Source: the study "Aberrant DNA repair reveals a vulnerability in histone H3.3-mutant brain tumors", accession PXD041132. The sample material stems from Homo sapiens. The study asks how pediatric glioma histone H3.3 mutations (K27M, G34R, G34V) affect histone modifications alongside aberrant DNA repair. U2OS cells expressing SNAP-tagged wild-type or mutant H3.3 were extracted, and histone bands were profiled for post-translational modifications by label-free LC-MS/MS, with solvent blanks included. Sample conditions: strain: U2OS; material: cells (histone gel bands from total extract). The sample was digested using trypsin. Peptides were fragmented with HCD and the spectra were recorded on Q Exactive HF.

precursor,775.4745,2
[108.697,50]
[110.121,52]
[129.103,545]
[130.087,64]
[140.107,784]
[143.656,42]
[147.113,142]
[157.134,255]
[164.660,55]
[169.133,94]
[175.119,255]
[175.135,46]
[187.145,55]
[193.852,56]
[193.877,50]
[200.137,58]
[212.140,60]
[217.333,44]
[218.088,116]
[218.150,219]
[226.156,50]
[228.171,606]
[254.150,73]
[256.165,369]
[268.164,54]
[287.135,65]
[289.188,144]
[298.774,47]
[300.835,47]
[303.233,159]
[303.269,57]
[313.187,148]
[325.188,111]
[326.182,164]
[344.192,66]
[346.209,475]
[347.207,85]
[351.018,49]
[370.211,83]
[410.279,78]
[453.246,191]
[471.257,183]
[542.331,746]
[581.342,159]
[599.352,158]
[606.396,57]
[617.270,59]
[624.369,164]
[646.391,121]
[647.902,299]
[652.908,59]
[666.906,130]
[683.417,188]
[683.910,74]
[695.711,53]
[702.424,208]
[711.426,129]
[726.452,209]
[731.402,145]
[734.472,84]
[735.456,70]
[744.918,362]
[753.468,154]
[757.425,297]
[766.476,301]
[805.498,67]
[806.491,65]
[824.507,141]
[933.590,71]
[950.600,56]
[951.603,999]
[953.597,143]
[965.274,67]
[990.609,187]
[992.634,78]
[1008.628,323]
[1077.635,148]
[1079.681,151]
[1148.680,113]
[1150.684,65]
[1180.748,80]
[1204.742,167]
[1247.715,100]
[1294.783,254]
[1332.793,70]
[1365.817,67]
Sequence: K[Propionyl]AGGTKPKK[Propionyl]PVGAAK, more likely than not or [Propionyl]-KAGGTKPKK[Propionyl]PVGAAK, less likely
The fragments leave the site open.
Species: Homo sapiens | Neutral mass: 1548.934 Da
Fragment matches for the first candidate:
951.603 y9
542.331 y6
228.171 a2
129.103 y1-18
346.209 y4
256.165 b2
1008.628 b9
766.476 precursor-18^2+
647.902 y13^2+
157.134 a1
1294.783 y13
218.150 y2
726.452 y7
702.424 b14^2+
453.246 b5-18
683.417 y14^2+
990.609 b9-18
471.257 b5
1204.742 b11
581.342 b6-18
599.352 b6
1079.681 y10
313.187 b3
289.188 y3
147.113 y1
824.507 b8
666.906 b13^2+
325.188 int PVGA
370.211 b4
1180.748 y11
410.279 int PKK[Propionyl]
254.150 int PVG
1332.793 b13
1365.817 y14
344.192 int GGTK
806.491 b8-18
287.135 int AGGT
130.087 y1-17
606.396 int PKK[Propionyl]PV
226.156 int KP